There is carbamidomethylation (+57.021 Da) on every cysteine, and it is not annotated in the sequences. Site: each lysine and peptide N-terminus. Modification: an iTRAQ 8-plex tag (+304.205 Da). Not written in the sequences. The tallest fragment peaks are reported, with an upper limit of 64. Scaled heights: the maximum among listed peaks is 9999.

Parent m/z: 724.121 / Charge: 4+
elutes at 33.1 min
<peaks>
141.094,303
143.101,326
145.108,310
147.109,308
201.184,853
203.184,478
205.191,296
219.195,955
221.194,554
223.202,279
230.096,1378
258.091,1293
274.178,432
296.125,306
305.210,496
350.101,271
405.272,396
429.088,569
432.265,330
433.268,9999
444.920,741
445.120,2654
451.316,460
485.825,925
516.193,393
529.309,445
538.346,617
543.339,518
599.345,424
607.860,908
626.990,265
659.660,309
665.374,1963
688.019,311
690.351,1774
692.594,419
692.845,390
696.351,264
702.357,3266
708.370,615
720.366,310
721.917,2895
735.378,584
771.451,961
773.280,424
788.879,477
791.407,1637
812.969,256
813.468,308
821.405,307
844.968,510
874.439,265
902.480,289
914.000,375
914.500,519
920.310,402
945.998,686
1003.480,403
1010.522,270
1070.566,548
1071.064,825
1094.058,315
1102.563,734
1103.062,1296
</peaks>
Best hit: QPCPSESDM(+15.99)VIDEDKSK (0.99)
PTMs: oxidation on M9
Formula: C100[13C]21H201N30[15N]3O43S2
Share of listed intensity explained: 63%
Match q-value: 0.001
Ion assignments: 230.096 = internal PC-CO | 258.091 = internal PC | 305.210 = tag ion | 350.101 = internal SDM(+15.99) | 405.272 = a1 | 433.268 = b1 | 451.316 = y1 | 485.825 = y3^2+ | 516.193 = internal PSESD | 538.346 = y2 | 543.339 = y4^2+ | 599.345 = y5-NH3^2+ | 607.860 = y5^2+ | 665.374 = y6^2+ | 690.351 = b3 | 721.917 = y7^2+ | 735.378 = y14^3+ | 771.451 = y8^2+ | 812.969 = y9-CH4SO^2+ | 813.468 = y9-CH4SO^2+ iso1 | 844.968 = y9^2+ | 874.439 = b5 | 902.480 = y10^2+ | 914.000 = y11-CH4SO^2+ | 914.500 = y11-CH4SO^2+ iso1 | 945.998 = y11^2+ | 1003.480 = b6 | 1010.522 = y12^2+ | 1070.566 = y14-CH4SO^2+ | 1071.064 = y14-CH4SO^2+ iso1 | 1094.058 = y14-NH3^2+ | 1102.563 = y14^2+ | 1103.062 = y14^2+ iso1

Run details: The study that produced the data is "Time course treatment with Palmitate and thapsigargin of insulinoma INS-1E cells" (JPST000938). Source organism: Rattus rattus. Sample details: material: INS-1E insulinoma cells; strain: INS-1E. Enzymatic digestion was performed using trypsin. Fragmentation was carried out by HCD, with LTQ Orbitrap Velos as the instrument.